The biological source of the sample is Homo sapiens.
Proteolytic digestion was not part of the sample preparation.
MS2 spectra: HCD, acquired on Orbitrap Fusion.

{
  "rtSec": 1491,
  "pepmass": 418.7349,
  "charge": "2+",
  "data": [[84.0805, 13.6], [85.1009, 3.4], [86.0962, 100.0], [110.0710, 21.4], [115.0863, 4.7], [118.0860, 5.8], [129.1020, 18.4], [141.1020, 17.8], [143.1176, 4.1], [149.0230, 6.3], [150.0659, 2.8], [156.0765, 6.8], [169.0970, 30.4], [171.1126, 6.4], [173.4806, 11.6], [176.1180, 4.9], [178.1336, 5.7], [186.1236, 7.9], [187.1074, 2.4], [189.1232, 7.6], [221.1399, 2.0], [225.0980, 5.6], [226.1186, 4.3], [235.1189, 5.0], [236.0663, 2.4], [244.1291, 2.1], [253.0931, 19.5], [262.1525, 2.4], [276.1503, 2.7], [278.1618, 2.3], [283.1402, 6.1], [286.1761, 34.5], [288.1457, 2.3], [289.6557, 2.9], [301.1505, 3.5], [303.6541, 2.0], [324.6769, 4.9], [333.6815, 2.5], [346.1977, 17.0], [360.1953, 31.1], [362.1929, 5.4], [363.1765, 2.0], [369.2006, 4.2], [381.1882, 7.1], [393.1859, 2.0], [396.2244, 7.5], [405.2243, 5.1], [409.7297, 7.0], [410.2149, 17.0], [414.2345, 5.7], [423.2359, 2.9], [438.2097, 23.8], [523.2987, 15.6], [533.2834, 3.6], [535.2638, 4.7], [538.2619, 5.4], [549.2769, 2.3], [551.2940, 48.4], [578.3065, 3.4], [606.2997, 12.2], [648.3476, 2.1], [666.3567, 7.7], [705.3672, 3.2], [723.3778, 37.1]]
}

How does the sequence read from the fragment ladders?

For precursor m/z 418.7349 and charge 2+: neutral mass 835.455 Da.

y-ion ladder, read starting at the C-terminus, from H2O plus a proton (19.018):
y1 118.0860: +99.0682 = V
y2 189.1232: +71.0372 = A
y3 286.1761: +97.0529 = P
y4 423.2359: +137.0598 = H
y5 538.2619: +115.0260 = D
y6 666.3567: +128.0948 = K
y7 723.3778: +57.0211 = G
Subtract the last y ion from the whole peptide (MH+): 113.08 = L/I

In the b series, reading runs from the N-terminus and begins at a proton (1.007):
b2 171.1126: +170.1053 = perhaps A + V, or G + L/I (order unknown)
b4 414.2345: +243.1219 = perhaps D + K, or R + S (order unknown)
b5 551.2940: +137.0595 = H
b6 648.3476: +97.0536 = P
MH+ minus water minus the last b ion: 170.10 = perhaps A + V, or G + L/I (order unknown)

Answer: the peptide is LGKDHPAV, with calculated mass 835.455 Da. Caveat: nothing in these steps tells L from I.

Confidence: almost certain, 99%
Fragment annotation: 86.0962 = Imm-L/I, 551.2940 = b5, 723.3778 = y7, 286.1761 = y3, 360.1953 = b7^2, 169.0970 = int. PA, 438.2097 = int. GKDH, 110.0710 = Imm-H, 253.0931 = int. DH, 141.1020 = int. PA-28, 523.2987 = a5, 84.0805 = Imm-K-17, 186.1236 = int. GK, 666.3567 = y6, 189.1232 = y2, 396.2244 = b4-18, 381.1882 = int. KDH, 409.7297 = parent-18^2, 171.1126 = b2, 118.0860 = y1, 414.2345 = b4, 225.0980 = int. DH-28, 362.1929 = y7^2, 538.2619 = y5, 405.2243 = y4-18, 235.1189 = int. HP, 324.6769 = b6^2, 143.1176 = a2, 533.2834 = b5-18, 301.1505 = int. GKD, 705.3672 = y7-18, 423.2359 = y4, 276.1503 = b5^2, 333.6815 = y6^2, 244.1291 = int. KD, 648.3476 = b6